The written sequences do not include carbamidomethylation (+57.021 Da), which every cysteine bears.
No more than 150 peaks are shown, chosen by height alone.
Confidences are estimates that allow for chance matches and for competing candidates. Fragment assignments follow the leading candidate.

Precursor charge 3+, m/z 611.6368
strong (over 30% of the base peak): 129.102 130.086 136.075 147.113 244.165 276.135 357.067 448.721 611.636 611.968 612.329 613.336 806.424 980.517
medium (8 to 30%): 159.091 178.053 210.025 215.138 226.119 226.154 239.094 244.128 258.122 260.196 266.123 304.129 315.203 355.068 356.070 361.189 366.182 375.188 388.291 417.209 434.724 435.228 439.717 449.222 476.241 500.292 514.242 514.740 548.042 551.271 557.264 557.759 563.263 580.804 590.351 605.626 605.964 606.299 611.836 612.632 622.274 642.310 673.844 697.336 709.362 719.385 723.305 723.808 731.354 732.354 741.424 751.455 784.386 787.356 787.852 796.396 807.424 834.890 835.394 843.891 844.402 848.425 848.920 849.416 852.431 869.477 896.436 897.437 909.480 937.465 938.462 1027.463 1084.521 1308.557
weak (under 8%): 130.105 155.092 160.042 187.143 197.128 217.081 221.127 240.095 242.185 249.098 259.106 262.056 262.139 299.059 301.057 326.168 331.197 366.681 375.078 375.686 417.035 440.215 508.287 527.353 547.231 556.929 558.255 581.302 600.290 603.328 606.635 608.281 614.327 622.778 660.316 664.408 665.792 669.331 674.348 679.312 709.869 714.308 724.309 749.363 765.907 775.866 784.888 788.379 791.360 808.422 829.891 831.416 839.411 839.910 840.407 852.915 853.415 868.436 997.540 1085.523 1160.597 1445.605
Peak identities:
* 129.10 = y1-H2O+
* 130.09 = y1-NH3+
* 130.11 = y1-H2O+ iso1
* 147.11 = y1+
* 217.08 = int(SE)
* 242.19 = y2-H2O+
* 244.13 = int(DK)
* 249.10 = b2-NH3+
* 260.20 = y2+
* 266.12 = b2+
* 276.14 = b4++
* 366.18 = b6-H2O++
* 366.68 = b6-H2O++ iso1
* 375.19 = b6++
* 375.69 = b6++ iso1
* 388.29 = y3+
* 439.72 = b7-H2O++
* 440.22 = b7-H2O++ iso1
* 448.72 = b7++
* 449.22 = b7++ iso1
* 514.24 = b8++
* 514.74 = b8++ iso1
* 551.27 = b4+
* 557.76 = b9++
* 558.26 = b9++ iso1
* 590.35 = y5+
* 605.63 = parent-H2O+++
* 605.96 = parent-H2O+++ iso1
* 606.30 = parent-H2O+++ iso2
* 606.64 = parent-H2O+++ iso3
* 611.64 = parent+++
* 611.97 = parent+++ iso1
* 622.27 = b10++
* 622.78 = b10++ iso1
* 665.79 = b11++
* 697.34 = y12-H2O++
* 714.31 = b12-H2O++
* 719.39 = y6+
* 723.31 = b12++
* 723.81 = b12++ iso1
* 724.31 = b12++ iso2
* 731.35 = b6-H2O+
* 732.35 = b6-H2O+ iso1
* 749.36 = b6+
* 775.87 = y13-NH3++
* 784.39 = y13++
* 784.89 = y13++ iso1
* 787.36 = b13++
* 787.85 = b13++ iso1
* 806.42 = y7+
* 807.42 = y7+ iso1
* 808.42 = y7+ iso2
* 834.89 = b14-H2O++
* 835.39 = b14-NH3++
* 839.41 = y14-H2O++
* 839.91 = y14-H2O++ iso1
* 840.41 = y14-H2O++ iso2
* 843.89 = b14++
* 848.43 = y14++
* 848.92 = y14++ iso1
* 849.42 = y14++ iso2
* 868.44 = a7+
* 896.44 = b7+
* 897.44 = b7+ iso1
* 937.47 = y8+
* 938.46 = y8+ iso1
* 1027.46 = b8+
* 1084.52 = y9+
* 1085.52 = y9+ iso1
* 1445.61 = b12+
Possible sequences:
- HQREPTFMSESDKLK (confidence 0.99)
Modified residues: none | Molecular formula: C78H125N23O26S | Monoisotopic mass: 1831.8887 Da | Backbone bonds with an ion: 12 of 14 | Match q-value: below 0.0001 | Protein: Protein smoothened (smo, P91682) | Organism: Drosophila melanogaster | Measured neutral mass: 1831.889 Da

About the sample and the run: Origin (species): Drosophila melanogaster. Sample conditions: material: whole larvae lysate; extract: anti-Myc immunoprecipitation. The sample was digested using trypsin. Mass spectrometer used: Q Exactive.